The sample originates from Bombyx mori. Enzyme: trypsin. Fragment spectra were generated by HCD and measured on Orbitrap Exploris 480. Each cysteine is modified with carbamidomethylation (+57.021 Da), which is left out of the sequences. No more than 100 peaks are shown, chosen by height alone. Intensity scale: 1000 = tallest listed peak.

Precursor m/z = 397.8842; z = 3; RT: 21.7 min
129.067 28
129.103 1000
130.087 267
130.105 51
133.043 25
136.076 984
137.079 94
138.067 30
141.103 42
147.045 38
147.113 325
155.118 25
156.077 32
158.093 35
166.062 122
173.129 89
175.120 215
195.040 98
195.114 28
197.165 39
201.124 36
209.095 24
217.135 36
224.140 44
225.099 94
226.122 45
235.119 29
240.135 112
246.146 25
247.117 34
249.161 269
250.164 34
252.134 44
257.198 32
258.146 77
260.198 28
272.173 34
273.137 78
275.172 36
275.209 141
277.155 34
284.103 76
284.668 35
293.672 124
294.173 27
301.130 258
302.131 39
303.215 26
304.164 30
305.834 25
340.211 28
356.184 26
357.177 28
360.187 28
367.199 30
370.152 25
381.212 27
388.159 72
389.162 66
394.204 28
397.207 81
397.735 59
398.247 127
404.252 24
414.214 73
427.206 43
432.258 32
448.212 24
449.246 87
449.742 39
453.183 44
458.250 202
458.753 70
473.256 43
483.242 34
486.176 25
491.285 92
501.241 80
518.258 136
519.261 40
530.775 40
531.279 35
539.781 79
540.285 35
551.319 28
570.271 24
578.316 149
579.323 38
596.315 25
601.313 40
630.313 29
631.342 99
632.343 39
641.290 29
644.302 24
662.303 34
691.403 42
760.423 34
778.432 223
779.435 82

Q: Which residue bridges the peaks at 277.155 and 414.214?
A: For a gap of 137.059, the match is histidine (H), with residue mass 137.059.

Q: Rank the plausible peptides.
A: LYHSLSSEKK, near certain

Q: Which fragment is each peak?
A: 147.113 [y1+]; 275.209 [y2+]; 404.252 [y3+]; 491.285 [y4+]; 246.146 [y4++]; 578.316 [y5+]; 691.403 [y6+]; 778.432 [y7+]; 458.250 [y8++]; 305.834 [y8+++]; 539.781 [y9++]; 277.155 [b2+]; 414.214 [b3+]; 129.103 [y1-H2O+]; 130.087 [y1-NH3+]; 257.198 [y2-H2O+]; 760.423 [y7-H2O+]; 449.246 [y8-H2O++]; 530.775 [y9-H2O++]; 483.242 [b4-H2O+]; 249.161 [a2+]; 173.129 [internal-SL-CO]; 201.124 [internal-SL]; 225.099 [internal-HS]; 240.135 [internal-EK-H2O]; 258.146 [internal-EK]; 273.137 [internal-YH-CO]; 301.130 [internal-YH]; 136.076 [Imm-Y]; 130.105 [y1-H2O+ M+1]; 137.079 [Imm-Y M+1]; 250.164 [a2+ M+1]; 302.131 [internal-YH M+1]; 458.753 [y8++ M+1]; 531.279 [y9-H2O++ M+1]; 540.285 [y9++ M+1]; 579.323 [y5+ M+1]; 779.435 [y7+ M+1]